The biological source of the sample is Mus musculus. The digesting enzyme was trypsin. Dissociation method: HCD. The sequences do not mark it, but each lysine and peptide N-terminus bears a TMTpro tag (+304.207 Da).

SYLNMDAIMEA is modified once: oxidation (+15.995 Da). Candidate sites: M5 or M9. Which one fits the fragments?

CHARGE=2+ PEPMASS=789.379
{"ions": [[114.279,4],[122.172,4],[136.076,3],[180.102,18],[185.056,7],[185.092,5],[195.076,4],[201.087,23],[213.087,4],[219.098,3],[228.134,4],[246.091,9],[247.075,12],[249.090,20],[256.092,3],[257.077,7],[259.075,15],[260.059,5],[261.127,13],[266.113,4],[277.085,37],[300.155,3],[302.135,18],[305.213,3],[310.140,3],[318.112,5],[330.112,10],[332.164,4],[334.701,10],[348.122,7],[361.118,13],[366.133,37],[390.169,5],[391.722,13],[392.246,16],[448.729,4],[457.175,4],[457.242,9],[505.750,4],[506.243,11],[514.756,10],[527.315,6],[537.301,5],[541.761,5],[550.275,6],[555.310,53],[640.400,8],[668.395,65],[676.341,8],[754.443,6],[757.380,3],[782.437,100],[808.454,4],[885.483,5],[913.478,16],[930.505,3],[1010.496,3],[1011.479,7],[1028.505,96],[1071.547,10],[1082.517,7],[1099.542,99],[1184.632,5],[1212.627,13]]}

M9 carries the modification: SYLNMDAIM[Oxidation]EA. The evidence from y3 at 366.133, b6 at 1028.505 and b7 at 1099.542 fits M9 and not M5.

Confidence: 0.99
Identified fragments: 782.437 [b4]; 1099.542 [b7]; 1028.505 [b6]; 668.395 [b3]; 555.310 [b2]; 277.085 [int M[Oxidation]E]; 366.133 [y3]; 201.087 [y2-18]; 249.090 [int M[Oxidation]E-28]; 302.135 [y3-64]; 392.246 [b1]; 913.478 [b5]; 259.075 [int M[Oxidation]E-18]; 261.127 [int IM[Oxidation]]; 361.118 [int NMD]; 1212.627 [b8]; 247.075 [int MD]; 1071.547 [a7]; 246.091 [int NM]; 640.400 [a3]; 348.122 [y3-18]; 1082.517 [b7-17]; 1011.479 [b6-17]; 527.315 [a2]; 754.443 [a4]; 318.112 [int MDA]; 390.169 [int IM[Oxidation]E]; 1184.632 [a8]; 537.301 [b2-18]; 885.483 [a5]; 228.134 [int LN]; 332.164 [int AIM[Oxidation]]; 136.076 [imm. Y]; 757.380 [precursor-64^2]; 300.155 [int DAI]; 219.098 [y2]; 1010.496 [b6-18]; 305.213 [whole tag]